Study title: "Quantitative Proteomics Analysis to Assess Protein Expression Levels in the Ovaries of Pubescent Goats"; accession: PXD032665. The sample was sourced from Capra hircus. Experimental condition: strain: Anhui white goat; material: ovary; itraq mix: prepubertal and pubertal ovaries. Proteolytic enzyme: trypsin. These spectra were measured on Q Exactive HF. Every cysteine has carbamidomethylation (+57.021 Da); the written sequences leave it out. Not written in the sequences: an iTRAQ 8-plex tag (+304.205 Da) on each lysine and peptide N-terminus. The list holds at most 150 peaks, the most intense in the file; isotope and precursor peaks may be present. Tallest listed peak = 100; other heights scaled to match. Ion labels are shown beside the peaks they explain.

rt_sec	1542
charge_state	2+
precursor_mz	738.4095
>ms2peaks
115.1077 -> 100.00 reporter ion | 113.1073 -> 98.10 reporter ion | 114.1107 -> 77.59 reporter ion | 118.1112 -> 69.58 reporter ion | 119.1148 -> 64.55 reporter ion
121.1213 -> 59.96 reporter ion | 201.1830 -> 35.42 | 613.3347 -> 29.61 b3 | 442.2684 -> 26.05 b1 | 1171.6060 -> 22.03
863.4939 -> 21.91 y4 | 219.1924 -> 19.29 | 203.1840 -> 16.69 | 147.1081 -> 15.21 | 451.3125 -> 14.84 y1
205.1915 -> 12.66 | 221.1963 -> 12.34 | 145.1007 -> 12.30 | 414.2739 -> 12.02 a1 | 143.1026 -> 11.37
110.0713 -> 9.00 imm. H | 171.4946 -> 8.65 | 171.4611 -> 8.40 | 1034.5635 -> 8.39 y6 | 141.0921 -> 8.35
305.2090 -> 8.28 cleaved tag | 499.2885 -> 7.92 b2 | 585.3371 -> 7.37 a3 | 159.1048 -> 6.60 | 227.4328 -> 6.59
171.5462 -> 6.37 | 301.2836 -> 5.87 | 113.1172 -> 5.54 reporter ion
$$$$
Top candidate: HGNPWEK
Confidence: strong
Chemical formula: C53[13C]14H102N18[15N]2O17 | Theoretical neutral mass: 1474.8142 Da | Share of listed intensity explained: 75% | Bond coverage: 4 of 6 | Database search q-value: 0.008 | Order not shown by the fragments: P4-E6